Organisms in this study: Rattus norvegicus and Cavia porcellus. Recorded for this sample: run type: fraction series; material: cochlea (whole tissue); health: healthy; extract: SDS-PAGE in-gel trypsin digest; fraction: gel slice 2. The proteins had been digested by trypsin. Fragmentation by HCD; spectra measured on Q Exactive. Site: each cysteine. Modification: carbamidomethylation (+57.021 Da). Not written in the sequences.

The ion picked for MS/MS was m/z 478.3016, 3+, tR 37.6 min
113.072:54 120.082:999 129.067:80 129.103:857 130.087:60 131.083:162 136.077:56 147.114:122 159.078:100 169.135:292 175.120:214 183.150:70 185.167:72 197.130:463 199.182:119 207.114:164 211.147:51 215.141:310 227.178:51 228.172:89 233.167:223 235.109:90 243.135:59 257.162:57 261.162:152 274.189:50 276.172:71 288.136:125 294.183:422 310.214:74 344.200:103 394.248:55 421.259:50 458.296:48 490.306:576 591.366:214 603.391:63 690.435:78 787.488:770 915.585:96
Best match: ASFLVKPVLGFVR
Conf.: 99%
Modifications: none; Calculated mass: 1431.8602 Da; Share of listed intensity explained: 40%; Bond coverage: 8 of 12; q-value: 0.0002
Fragment matches: {"175.12": "y1", "274.19": "y2", "421.26": "y3", "591.37": "y5", "690.44": "y6", "787.49": "y7", "394.25": "y7++", "915.59": "y8", "458.30": "y8++", "159.08": "b2", "257.16": "y2-NH3", "288.14": "b3-H2O", "131.08": "a2", "310.21": "PVL internal", "120.08": "F immonium"}